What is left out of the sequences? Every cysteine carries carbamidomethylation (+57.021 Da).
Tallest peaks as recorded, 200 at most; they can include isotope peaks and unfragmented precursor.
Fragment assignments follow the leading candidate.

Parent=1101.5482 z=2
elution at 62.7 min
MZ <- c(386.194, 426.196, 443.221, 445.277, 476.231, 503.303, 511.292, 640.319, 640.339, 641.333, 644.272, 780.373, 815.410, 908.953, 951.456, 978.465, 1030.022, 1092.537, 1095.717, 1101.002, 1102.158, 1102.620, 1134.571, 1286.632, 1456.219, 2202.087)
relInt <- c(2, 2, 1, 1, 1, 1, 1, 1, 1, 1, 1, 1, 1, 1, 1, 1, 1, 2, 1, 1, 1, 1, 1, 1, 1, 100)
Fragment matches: y5 = 640.339, y16^2+ = 908.953, b5 = 443.221, b8 +LQM = 815.410, b5-NH3 = 426.196, precursor-H2O^2+ = 1092.537, precursor = 2202.087
Potential peptides:
1) GSQIGLQMSGIYNNVYKDSK	0.60

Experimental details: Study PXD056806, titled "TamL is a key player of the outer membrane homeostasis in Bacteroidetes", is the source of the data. Organism(s): Flavobacterium johnsoniae. Sample details: medium: CYE medium. The proteins had been digested by trypsin. Instrument: timsTOF Pro.